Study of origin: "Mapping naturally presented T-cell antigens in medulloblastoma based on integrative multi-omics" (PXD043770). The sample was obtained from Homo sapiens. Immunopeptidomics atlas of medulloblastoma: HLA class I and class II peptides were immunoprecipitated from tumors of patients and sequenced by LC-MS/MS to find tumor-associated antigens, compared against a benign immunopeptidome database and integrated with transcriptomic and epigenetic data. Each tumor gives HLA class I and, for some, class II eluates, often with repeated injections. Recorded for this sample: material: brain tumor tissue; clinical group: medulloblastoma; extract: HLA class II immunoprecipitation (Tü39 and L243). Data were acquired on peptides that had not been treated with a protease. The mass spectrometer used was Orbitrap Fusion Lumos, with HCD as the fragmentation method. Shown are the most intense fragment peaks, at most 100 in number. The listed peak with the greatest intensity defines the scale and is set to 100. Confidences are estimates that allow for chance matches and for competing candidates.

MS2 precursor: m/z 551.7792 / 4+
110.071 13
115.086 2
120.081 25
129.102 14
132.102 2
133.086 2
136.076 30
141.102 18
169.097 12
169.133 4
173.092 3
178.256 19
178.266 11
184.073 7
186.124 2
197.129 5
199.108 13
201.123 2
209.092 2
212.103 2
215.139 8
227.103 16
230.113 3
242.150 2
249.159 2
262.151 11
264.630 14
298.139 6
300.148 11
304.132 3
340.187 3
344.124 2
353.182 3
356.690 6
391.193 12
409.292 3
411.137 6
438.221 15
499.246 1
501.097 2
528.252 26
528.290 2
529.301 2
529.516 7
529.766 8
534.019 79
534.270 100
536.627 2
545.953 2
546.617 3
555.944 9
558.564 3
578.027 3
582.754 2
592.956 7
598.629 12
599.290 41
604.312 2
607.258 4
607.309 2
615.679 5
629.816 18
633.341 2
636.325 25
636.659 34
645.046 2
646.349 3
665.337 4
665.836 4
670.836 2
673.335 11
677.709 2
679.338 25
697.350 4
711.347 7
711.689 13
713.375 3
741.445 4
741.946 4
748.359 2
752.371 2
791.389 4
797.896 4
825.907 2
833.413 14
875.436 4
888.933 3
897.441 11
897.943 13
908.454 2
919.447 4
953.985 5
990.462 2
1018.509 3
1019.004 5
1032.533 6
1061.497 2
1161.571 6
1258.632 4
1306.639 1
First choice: APELQAVRMFADYLAHESR 0.99
Elemental formula: C97H150N28O29S | Calculated mass: 2203.0844 Da | Explained intensity: 73% | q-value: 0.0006 | Protein match: Coatomer subunit epsilon (COPE, O14579) | Observed mass: 2203.088 Da
Fragment ions:
m/z 110.07: Imm-H
m/z 120.08: Imm-F
m/z 136.08: Imm-Y
m/z 141.10: a2+
m/z 169.10: b2+
m/z 199.11: internal PE-CO
m/z 209.09: internal PE-H2O
m/z 227.10: internal PE
m/z 242.15: internal LQ
m/z 262.15: y2+
m/z 264.63: y4++
m/z 298.14: b3+
m/z 300.15: y5++
m/z 340.19: internal PEL
m/z 356.69: y6++
m/z 391.19: y3+
m/z 438.22: y7++
m/z 499.25: y12+++
m/z 528.25: y4+
m/z 534.02: y18++++
m/z 534.27: y18++++ M+1
m/z 555.94: y14+++
m/z 598.63: y15+++
m/z 599.29: y5+
m/z 636.33: y16+++
m/z 636.66: y16+++ M+1
m/z 665.34: b12++
m/z 665.84: b12++ M+1
m/z 679.34: y17+++
m/z 711.69: y18+++
m/z 748.36: y12++
m/z 797.90: y13++
m/z 833.41: y14++
m/z 875.44: y7+
m/z 888.93: y15-NH3++
m/z 897.44: y15++
m/z 897.94: y15++ M+1
m/z 953.99: y16++
m/z 990.46: y8+
m/z 1018.51: y17++
m/z 1019.00: y17++ M+1
m/z 1061.50: y9+